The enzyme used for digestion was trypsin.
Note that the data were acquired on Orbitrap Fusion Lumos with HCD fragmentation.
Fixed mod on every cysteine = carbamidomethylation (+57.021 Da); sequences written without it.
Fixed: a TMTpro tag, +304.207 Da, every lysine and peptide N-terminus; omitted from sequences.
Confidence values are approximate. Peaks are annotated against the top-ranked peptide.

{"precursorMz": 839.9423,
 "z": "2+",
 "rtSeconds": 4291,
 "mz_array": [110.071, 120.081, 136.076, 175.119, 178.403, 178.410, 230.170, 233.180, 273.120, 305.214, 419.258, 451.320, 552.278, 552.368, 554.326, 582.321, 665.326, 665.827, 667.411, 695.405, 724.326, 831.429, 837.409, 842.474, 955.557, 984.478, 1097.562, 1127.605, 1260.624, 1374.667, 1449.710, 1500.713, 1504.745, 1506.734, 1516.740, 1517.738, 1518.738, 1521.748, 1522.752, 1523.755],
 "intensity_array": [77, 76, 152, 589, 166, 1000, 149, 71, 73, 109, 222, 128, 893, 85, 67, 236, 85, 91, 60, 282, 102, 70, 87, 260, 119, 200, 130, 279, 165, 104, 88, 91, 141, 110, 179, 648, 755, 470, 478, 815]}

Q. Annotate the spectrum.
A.
ion	m/z
y1	175.12
y4	552.28
y6	724.33
y7	837.41
y8	984.48
y9	1097.56
y10	1260.62
b1	419.26
b2	582.32
b3	695.41
b4	842.47
b5	955.56
b7	1127.61
y2-17	273.12
a2	554.33
a3	667.41
precursor-17^2+	831.43
imm F	120.08
imm Y	136.08
tag ion	305.21

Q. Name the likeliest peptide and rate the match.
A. NYLFLGDYVDR
ID confidence: 99%

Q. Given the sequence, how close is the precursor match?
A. Theoretical m/z 839.9416; mass error +0.8 ppm.

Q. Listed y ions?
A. y1, y4, y6, y7, y8, y9 and y10.

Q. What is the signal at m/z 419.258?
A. That peak, m/z 419.258, is b1: the first residue (N), charge 1+.

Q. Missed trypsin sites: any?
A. No site was missed.